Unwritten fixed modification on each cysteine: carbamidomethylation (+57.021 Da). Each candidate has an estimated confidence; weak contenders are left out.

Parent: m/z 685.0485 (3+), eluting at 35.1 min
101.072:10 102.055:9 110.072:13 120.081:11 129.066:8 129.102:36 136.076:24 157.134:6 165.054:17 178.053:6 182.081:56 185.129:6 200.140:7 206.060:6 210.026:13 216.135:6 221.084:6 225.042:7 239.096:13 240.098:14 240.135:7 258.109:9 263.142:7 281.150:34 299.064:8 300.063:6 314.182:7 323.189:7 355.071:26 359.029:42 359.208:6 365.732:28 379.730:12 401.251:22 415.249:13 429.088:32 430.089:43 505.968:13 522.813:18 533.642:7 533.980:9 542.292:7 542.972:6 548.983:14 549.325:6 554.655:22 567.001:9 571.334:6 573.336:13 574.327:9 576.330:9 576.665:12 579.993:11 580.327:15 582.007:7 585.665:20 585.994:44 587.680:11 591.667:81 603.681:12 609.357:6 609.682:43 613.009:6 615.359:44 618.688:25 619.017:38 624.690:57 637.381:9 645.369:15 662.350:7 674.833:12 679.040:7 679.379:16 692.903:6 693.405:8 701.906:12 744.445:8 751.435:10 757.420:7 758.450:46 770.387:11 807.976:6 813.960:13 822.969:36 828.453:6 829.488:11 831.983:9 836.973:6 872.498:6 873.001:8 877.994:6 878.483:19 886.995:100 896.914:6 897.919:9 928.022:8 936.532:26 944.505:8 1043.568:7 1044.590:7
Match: TTRSKAIASKTKEIEQVY
Confidence: 0.99
Runners-up: -
Mods: none
Calculated monoisotopic mass: 2052.1215 Da
Intensity explained: 34%
Bond coverage: 12 of 17
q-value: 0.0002
Precursor neutral mass: 2052.124 Da
Stretches of unproven order: T1-R3, S4-K5, S9-K10, I14-E15
Interpreted peaks: b16²⁺ = 886.995, y1 = 182.081, b7 = 758.450, b15²⁺ = 822.969, y2 = 281.150, b17²⁺ = 936.532, immonium Y = 136.076, b16-NH3²⁺ = 878.483, b10²⁺ = 522.813, precursor-NH3³⁺ = 679.379, b6 = 645.369, b15-H2O²⁺ = 813.960, b11²⁺ = 573.336, b8²⁺ = 415.249, b13²⁺ = 701.906, b7²⁺ = 379.730, b8 = 829.488, immonium Q = 101.072, immonium E = 102.055, b12²⁺ = 637.381, b5 = 574.327, b17-NH3²⁺ = 928.022, b13-H2O²⁺ 13C = 693.405, b6-H2O²⁺ = 314.182, precursor-H2O³⁺ = 679.040, b6²⁺ = 323.189, b13-H2O²⁺ = 692.903, b3 = 359.208, b16-H2O²⁺ = 877.994

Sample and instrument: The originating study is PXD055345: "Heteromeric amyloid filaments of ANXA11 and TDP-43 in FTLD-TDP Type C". Taxon: Homo sapiens. The sample: material: prefrontal cortex, sarkosyl-insoluble filament extract; clinical group: FTLD-TDP type C; extract: sarkosyl-insoluble, chymotrypsin digest; fraction: 3. Peptides were produced with chymotrypsin as the protease. Acquisition details: instrument Q Exactive Plus, fragmentation HCD.